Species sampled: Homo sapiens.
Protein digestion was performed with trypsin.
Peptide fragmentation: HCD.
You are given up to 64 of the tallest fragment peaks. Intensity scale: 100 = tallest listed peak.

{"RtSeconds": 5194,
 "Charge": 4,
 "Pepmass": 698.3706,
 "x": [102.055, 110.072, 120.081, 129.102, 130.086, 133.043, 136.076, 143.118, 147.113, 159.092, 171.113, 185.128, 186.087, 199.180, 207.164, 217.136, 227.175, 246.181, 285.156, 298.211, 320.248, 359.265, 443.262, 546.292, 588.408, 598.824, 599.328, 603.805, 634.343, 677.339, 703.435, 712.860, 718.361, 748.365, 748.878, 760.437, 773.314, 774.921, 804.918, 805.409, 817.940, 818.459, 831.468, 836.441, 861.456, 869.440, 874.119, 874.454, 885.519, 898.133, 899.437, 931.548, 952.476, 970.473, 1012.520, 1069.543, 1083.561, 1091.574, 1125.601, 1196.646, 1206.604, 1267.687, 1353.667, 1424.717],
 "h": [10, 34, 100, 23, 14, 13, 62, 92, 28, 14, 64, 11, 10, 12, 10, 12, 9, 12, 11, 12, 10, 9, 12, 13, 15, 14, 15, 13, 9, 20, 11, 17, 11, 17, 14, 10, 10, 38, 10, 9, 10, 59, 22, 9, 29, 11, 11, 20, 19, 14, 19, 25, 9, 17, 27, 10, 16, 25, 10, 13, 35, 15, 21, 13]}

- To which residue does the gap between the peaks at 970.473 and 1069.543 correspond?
  A difference of 99.070 is observed; it matches valine (V), residue mass 99.068.

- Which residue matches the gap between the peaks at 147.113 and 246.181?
  A difference of 99.068 is observed; it matches valine (V), residue mass 99.068.

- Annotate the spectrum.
  - 110.072: immonium H
- 120.081: immonium F
- 129.102: y1-H2O
- 130.086: y1-NH3
- 133.043: immonium C(cam)
- 136.076: immonium Y
- 143.118: a2
- 147.113: y1
- 171.113: b2
- 185.128: internal-LA
- 186.087: internal-AN
- 199.180: internal-LL-CO
- 227.175: internal-LL
- 246.181: y2
- 285.156: b3
- 298.211: internal-LLA
- 359.265: y3
- 546.292: y9^2
- 588.408: y5
- 603.805: y10^2
- 677.339: y11^2
- 703.435: y6
- 712.860: y12^2
- 804.918: y14^2
- 818.459: y7
- 861.456: y15^2
- 874.119: y23^3
- 874.454: y23^3 13C
- 931.548: y8
- 970.473: b9
- 1069.543: b10
- 1091.574: y9
- 1206.604: y10
- 1353.667: y11
- 1424.717: y12

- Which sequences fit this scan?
  * VANGQYSHLVLLAAFDC(+57.02)IDDTKLVK (confident)

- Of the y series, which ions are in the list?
  y1, y2, y3, y5, y6, y7, y8, y9, y10, y11, y12, y14, y15 and y23.

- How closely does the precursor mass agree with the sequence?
  Compared with the calculated m/z (698.3678), the error amounts to +4.0 ppm.

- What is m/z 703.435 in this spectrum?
  m/z 703.435: y6, the last 6 residues (DTKLVK), charge 1+.

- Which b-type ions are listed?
  b2, b3, b9 and b10.